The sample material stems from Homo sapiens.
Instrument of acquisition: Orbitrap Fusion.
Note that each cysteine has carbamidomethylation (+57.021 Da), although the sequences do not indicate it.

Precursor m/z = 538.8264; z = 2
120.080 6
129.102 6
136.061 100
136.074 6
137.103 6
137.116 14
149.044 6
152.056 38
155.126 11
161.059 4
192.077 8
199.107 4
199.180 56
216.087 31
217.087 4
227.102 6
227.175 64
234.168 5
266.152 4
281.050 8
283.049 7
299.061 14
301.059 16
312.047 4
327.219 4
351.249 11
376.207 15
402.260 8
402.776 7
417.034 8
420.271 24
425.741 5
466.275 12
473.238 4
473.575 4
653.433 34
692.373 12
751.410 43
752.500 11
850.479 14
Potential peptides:
- ILVPK[Label:13C(6)15N(2)]S[Phospho]PVK[Label:13C(6)15N(2)] (99%)
Modifications: a heavy SILAC label on K5, phosphorylation on S6 and a heavy SILAC label on K9
Chemical formula: C35[13C]12H86N7[15N]4O14P
Precursor mass error: +0.5 ppm
Bond coverage: 4 of 8
From protein: Chromodomain Y-like protein (CDYL, Q9Y232)
Location: 196-204
Taxon: Homo sapiens
Precursor neutral mass: 1075.638 Da
Order not shown by the fragments: P4-S6, P7-V8
Assigned peaks: y1 = 155.126, y3 = 351.249, y6 = 751.410, y6++ = 376.207, y7 = 850.479, y7++ = 425.741, b2 = 227.175, y1-H2O = 137.116, y4-H3PO4 = 420.271, y6-H3PO4 = 653.433, y6-H3PO4++ = 327.219, y7-H3PO4 = 752.500, a2 = 199.180, internal-PK[Label:13C(6)15N(2)] = 234.168